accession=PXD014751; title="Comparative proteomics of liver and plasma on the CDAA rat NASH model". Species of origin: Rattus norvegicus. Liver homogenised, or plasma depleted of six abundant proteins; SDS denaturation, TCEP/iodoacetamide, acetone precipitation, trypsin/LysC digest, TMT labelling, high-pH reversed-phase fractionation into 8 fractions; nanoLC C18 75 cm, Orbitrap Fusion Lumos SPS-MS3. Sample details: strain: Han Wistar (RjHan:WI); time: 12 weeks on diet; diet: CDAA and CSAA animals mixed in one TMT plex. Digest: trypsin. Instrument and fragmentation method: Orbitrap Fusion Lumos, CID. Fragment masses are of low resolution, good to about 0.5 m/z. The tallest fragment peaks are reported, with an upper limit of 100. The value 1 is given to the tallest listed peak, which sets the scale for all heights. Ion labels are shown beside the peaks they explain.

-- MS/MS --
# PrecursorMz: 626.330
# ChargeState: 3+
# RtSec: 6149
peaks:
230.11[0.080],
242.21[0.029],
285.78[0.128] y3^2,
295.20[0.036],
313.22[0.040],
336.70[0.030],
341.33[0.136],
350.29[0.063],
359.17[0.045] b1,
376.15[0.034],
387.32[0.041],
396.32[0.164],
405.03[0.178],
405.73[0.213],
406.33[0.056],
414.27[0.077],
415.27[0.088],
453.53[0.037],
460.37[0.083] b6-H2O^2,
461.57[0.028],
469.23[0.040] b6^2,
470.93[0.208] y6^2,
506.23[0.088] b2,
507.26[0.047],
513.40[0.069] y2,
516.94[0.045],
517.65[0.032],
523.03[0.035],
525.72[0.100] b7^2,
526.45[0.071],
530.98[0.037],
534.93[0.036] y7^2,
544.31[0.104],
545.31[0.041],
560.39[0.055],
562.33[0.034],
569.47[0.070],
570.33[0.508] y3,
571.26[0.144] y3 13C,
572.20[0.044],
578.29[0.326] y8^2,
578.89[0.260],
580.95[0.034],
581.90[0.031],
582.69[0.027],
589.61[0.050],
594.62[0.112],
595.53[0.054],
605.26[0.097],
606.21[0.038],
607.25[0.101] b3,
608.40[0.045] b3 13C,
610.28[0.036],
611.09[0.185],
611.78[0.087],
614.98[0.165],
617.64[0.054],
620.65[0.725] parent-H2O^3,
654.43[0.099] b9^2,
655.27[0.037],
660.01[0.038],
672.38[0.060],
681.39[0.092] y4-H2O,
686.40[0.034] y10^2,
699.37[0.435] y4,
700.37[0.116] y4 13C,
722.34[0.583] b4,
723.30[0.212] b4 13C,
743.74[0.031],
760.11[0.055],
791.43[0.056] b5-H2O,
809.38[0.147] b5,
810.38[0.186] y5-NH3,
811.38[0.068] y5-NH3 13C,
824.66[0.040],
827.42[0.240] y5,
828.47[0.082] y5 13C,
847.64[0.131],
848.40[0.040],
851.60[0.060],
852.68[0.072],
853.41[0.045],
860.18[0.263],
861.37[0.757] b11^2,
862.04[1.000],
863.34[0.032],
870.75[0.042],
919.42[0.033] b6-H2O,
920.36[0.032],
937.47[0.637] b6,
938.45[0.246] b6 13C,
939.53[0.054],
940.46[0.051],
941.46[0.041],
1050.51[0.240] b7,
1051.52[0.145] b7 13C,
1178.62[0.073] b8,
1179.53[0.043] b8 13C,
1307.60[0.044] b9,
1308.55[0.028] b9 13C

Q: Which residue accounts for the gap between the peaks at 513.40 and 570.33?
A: Peak-to-peak difference 56.93; matches glycine (G), residue mass 57.02.

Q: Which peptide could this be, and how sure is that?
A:
1. [+229.1629]-EFTDSQLQEGK[+229.1629]H - 0.99